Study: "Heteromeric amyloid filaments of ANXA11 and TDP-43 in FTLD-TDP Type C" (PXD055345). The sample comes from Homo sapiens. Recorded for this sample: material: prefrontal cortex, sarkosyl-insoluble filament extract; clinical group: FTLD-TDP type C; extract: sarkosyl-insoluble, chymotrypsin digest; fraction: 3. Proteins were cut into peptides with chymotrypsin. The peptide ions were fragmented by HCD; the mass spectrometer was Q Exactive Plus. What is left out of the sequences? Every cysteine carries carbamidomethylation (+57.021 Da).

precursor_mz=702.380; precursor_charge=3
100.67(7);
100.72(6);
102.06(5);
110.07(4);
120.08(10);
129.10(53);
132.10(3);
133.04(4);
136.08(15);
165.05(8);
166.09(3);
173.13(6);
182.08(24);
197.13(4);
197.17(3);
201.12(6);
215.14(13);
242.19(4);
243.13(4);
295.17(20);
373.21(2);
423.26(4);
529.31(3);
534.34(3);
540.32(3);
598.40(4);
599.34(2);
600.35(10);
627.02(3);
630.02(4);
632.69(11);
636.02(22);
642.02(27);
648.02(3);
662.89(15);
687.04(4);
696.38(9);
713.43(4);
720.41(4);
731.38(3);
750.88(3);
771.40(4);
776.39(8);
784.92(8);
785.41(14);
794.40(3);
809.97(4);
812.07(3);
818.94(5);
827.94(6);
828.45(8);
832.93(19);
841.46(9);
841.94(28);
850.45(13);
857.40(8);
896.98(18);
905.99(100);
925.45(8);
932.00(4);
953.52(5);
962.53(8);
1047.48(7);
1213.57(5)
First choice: ELEDVRDIQDRSIIKIY 0.99
Chemical formula: C92H153N25O31
Share of listed intensity explained: 52%
Bonds covered: 8 of 16
Organism: Homo sapiens
Precursor neutral mass: 2104.118 Da
Annotated peaks: {"905.99": "b(15)^2+", "841.94": "b(14)^2+", "182.08": "y(1)", "295.17": "y(2)", "832.93": "b(14)-H2O^2+", "896.98": "b(15)-H2O^2+", "136.08": "imm Y", "785.41": "b(13)^2+", "215.14": "a(2)", "696.38": "precursor-H2O^3+", "857.40": "b(7)", "776.39": "b(13)-H2O^2+", "962.53": "b(16)^2+", "201.12": "internal-SI", "173.13": "internal-SI-CO", "953.52": "b(16)-H2O^2+", "102.06": "a(1)", "1213.57": "b(10)", "809.97": "y(13)^2+", "242.19": "internal-IK", "932.00": "y(15)^2+", "423.26": "y(3)", "243.13": "b(2)"}